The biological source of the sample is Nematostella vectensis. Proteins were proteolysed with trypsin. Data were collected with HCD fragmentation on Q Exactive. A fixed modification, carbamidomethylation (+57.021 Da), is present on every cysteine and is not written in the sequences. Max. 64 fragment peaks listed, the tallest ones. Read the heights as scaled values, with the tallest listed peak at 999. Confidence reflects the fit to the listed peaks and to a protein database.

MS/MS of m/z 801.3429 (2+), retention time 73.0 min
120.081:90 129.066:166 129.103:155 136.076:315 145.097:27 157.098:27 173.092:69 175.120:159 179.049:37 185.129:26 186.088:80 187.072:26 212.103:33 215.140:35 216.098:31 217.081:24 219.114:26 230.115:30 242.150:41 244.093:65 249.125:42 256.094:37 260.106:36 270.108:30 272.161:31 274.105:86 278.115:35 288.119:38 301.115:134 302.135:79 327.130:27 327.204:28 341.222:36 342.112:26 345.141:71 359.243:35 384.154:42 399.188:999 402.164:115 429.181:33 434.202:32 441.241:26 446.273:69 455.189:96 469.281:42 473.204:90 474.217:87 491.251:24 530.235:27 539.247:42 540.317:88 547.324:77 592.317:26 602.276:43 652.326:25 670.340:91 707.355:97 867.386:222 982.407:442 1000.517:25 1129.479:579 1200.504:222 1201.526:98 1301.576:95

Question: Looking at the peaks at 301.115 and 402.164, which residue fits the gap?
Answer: The gap amounts to 101.049; the matching residue is threonine (T) at residue mass 101.048.

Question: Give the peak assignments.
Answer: [(1129.48, "y9"), (982.41, "y8"), (867.39, "y7"), (1200.50, "y10"), (129.07, "b2"), (175.12, "y1"), (301.12, "b4"), (402.16, "b5"), (707.36, "y6"), (455.19, "b6-18"), (1301.58, "y11"), (120.08, "imm. F"), (473.20, "b6"), (274.11, "int(GDT)"), (186.09, "b3"), (547.32, "y5"), (345.14, "int(AGDT)"), (173.09, "int(TA)"), (446.27, "y4"), (244.09, "int(AGD)"), (384.15, "b5-18"), (288.12, "int(DTA)"), (256.09, "int(GDT-18)"), (359.24, "y3"), (434.20, "y7^2"), (272.16, "int(SAL)"), (270.11, "int(DTA-18)"), (145.10, "int(TA-28)"), (185.13, "int(AL)"), (219.11, "int(AF)"), (217.08, "int(DT)")]

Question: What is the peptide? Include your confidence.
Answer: GAGDTAFDCCTSALR
Posterior probability: 99%
Other contenders: none in contention

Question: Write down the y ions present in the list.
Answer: y1, y3, y4, y5, y6, y7, y8, y9, y10 and y11.

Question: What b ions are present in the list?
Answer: b2, b3, b4, b5 and b6.

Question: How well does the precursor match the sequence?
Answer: Calculation gives m/z 801.3378, hence an error of +6.4 ppm.

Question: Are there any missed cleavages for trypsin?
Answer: The peptide contains none.